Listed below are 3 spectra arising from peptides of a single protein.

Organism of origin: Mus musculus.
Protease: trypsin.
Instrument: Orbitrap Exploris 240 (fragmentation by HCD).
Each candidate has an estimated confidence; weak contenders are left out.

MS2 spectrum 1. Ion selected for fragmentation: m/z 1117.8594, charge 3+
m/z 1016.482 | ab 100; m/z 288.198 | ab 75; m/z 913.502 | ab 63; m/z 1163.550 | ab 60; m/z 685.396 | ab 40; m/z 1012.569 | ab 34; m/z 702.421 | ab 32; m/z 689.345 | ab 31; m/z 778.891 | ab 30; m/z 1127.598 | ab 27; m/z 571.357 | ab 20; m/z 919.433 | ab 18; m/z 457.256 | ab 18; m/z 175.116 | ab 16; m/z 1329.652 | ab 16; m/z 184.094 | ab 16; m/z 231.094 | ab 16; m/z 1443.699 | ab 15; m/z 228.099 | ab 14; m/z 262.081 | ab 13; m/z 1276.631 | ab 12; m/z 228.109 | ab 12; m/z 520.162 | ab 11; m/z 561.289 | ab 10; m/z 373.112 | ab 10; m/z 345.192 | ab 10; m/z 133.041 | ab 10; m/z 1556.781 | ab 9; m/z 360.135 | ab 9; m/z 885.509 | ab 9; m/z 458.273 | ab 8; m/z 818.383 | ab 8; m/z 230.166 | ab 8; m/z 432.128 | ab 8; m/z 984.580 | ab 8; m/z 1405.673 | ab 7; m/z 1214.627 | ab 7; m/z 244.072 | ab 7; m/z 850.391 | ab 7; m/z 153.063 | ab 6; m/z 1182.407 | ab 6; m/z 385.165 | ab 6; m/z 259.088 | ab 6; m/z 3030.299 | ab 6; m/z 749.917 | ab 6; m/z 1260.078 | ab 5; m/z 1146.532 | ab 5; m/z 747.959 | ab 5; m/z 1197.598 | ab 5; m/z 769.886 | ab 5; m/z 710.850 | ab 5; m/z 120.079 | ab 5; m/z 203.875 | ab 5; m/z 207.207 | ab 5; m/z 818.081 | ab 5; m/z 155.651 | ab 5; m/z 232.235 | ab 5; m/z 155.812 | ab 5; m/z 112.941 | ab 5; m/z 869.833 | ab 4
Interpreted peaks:
ion	m/z
y1 +R	175.116
y2 +L	288.198
y5 +GTD	561.289
y7 +GA	689.345
y9 +TE	919.433
y10 +P	1016.482
y11 +F	1163.550
y12 +I	1276.631
y13 +E	1405.673
y15²⁺ +TE	818.383
b1 +[+229.1629]-D	345.192
b2 +L	458.273
b3 +L	571.357
b4 +N	685.396
b5 +K[+100.0160]	913.502
b5²⁺	457.256
b6 +V	1012.569
b7 +D	1127.598
b8 +S	1214.627
b9 +D	1329.652
b10 +N	1443.699
b11 +L	1556.781
b11²⁺	778.891
y11-NH3	1146.532
b8-NH3	1197.598
b11-H2O²⁺	769.886
b12-NH3²⁺	850.391
a5	885.509
a6	984.580
int(TE)	231.094
int(C[+57.0215]T-H2O)	244.072
int(EE)	259.088
int(C[+57.0215]T)	262.081
int(TEE)	360.135
int(PTEG)	385.165
int(DSDN)	432.128
int(C[+57.0215]TEE)	520.162
immonium F	120.079
immonium C(cam)	133.041
whole tag	230.166
Candidates, best first:
1. [+229.1629]-DLLNK[+100.0160]VDSDNLC[+57.0215]TEEIFPTEGAGTDLR - strong, 90%

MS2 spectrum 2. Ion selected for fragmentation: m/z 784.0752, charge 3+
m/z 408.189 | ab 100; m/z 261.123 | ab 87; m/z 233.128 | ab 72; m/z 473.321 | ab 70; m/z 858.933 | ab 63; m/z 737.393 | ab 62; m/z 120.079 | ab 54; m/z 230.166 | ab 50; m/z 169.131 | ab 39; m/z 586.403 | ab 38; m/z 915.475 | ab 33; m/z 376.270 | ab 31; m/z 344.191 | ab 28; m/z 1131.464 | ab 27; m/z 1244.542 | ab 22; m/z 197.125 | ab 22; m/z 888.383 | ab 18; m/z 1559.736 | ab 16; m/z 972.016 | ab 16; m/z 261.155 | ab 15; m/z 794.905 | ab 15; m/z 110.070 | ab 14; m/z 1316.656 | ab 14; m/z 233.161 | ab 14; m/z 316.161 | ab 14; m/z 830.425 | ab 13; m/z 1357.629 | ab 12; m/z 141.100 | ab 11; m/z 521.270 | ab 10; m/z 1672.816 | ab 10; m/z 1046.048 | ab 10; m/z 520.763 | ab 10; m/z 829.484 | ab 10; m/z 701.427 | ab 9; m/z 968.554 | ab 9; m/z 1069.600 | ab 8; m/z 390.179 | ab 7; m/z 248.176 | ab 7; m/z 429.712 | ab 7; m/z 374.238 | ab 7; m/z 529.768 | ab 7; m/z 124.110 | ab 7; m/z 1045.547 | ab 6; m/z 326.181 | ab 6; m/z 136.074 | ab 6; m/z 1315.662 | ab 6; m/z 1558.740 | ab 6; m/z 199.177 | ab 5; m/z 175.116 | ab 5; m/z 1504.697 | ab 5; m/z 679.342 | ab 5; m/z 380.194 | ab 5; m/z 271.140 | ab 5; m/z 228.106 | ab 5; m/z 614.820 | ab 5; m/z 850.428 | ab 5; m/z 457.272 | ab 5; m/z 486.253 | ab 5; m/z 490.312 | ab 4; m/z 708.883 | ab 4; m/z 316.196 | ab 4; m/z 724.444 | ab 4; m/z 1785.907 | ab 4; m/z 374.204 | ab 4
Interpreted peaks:
ion	m/z
y1 +K[+229.1629]	376.270
y2 +P	473.321
y3 +L	586.403
y4 +D	701.427
y5 +Q	829.484
y10²⁺	708.883
y11²⁺ +G	737.393
y12²⁺ +D	794.905
y13²⁺ +A	830.425
y14²⁺ +G	858.933
y15²⁺ +L	915.475
y16²⁺ +L	972.016
y17²⁺ +F	1045.547
b2 +M[+15.9949]L	261.123
b3 +F	408.189
b4 +L	521.270
y6-NH3	968.554
y7-NH3	1069.600
y14-NH3²⁺	850.428
b2-CH4SO	197.125
b3-CH4SO	344.191
b3-H2O	390.179
b4-CH4SO	457.272
b14-NH3	1504.697
a2	233.128
a3	380.194
int(LF-CO)	233.161
int(LF)	261.155
int(LFL)	374.238
immonium F	120.079
whole tag	230.166
y17²⁺ isotope	1046.048
Candidates, best first:
1. M[+15.9949]LFLLGADGGC[+57.0215]ITRQDLPK[+229.1629] - very strong, 99%

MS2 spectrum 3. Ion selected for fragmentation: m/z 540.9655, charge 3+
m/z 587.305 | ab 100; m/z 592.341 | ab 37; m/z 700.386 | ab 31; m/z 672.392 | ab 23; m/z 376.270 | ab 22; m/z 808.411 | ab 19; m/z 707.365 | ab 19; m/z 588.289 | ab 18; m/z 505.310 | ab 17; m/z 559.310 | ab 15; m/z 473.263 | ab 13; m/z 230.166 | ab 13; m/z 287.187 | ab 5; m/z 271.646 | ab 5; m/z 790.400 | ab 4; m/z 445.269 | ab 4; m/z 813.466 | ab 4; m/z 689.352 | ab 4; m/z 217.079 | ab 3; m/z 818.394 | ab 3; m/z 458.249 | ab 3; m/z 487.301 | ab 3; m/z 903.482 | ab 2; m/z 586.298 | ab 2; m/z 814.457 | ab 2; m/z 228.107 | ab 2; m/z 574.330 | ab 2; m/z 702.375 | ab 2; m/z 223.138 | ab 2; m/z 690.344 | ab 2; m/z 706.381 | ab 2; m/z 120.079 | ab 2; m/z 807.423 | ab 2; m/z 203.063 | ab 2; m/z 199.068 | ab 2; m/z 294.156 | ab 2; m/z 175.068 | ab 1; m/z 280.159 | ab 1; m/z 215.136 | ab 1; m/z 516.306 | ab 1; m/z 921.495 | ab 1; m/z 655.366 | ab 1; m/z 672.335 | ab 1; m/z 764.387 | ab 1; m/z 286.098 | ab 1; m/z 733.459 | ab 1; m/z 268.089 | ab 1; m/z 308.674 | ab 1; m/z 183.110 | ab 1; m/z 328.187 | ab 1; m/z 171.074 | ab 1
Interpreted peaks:
ion	m/z
y1 +K[+229.1629]	376.270
y2 +E	505.310
y3 +S	592.341
y4 +N[+0.9840]	707.365
y5 +T	808.411
y6 +L	921.495
b1 +[+229.1629]-G	287.187
b2 +W	473.263
b3 +N	587.305
b4 +I	700.386
b5 +L	813.466
y2-H2O	487.301
y3-H2O	574.330
y4-H2O	689.352
y4-NH3	690.344
y5-H2O	790.400
y6-H2O	903.482
a2	445.269
a3	559.310
a4	672.392
int(N[+0.9840]S-CO)	175.068
int(TN[+0.9840]-H2O)	199.068
int(N[+0.9840]S)	203.063
int(LT)	215.136
int(TN[+0.9840])	217.079
whole tag	230.166
Candidates, best first:
1. [+229.1629]-GWNILTN[+0.9840]SEK[+229.1629] - very strong, 99%

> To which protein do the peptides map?
NADH-ubiquinone oxidoreductase 75 kDa subunit, mitochondrial (Ndufs1, Q91VD9).

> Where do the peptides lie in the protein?
GWNILTNSEK (99-108), DLLNKVDSDNLCTEEIFPTEGAGTDLR (356-382), MLFLLGADGGCITRQDLPK (544-562).

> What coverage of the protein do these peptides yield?
Sequence coverage is 8% (56 of 727 residues).